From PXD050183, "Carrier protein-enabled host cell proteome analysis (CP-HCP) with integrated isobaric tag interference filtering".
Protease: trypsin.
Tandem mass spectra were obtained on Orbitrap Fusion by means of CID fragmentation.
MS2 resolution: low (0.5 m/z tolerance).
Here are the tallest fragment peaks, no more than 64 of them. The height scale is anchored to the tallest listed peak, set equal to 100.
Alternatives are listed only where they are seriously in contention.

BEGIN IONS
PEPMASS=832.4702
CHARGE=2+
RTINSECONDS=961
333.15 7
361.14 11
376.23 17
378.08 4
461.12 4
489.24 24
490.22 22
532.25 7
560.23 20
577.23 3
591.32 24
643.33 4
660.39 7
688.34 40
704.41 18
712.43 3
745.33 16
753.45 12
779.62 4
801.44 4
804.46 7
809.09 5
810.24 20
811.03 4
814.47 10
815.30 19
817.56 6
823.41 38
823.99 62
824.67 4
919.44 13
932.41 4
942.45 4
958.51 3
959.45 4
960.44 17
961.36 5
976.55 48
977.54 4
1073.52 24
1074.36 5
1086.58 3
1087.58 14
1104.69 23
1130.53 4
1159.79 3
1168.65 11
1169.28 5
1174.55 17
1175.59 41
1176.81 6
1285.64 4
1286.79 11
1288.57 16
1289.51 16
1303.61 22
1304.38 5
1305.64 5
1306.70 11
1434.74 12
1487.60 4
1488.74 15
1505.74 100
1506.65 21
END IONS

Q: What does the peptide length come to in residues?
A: It contains 11 residues.

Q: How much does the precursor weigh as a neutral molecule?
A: The expression (m/z − 1.00728) × 2 evaluates to 1662.926 Da.

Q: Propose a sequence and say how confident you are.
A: (+229.16)-MQAQGSQLTNK(+229.16) (very high)

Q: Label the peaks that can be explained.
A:
y1+	376.23
y3+	591.32
y4+	704.41
y6+	919.44
y7+	976.55
y8+	1104.69
y9+	1175.59
y10+	1303.61
b1+	361.14
b2+	489.24
b3+	560.23
b4+	688.34
b5+	745.33
b7+	960.44
b8+	1073.52
b9+	1174.55
b10+	1288.57
y5-H2O+	814.47
y7-H2O+	958.51
y7-NH3+	959.45
y8-H2O+	1086.58
y8-NH3+	1087.58
y10-H2O+	1285.64
y10-H2O++	643.33
b6-NH3+	815.30
b7-H2O+	942.45
a1+	333.15
a2+	461.12
a3+	532.25
a4+	660.39
a6+	804.46
a7+	932.41
precursor-H2O++	823.41
b7+ iso1	961.36
y7+ iso1	977.54
b8+ iso1	1074.36
b10+ iso1	1289.51

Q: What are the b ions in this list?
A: b1, b2, b3, b4, b5, b7, b8, b9 and b10.

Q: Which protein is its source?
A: Serine hydroxymethyltransferase (glyA, Q8XA55), residues 44 to 54.

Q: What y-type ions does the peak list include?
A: y1, y3, y4, y6, y7, y8, y9 and y10.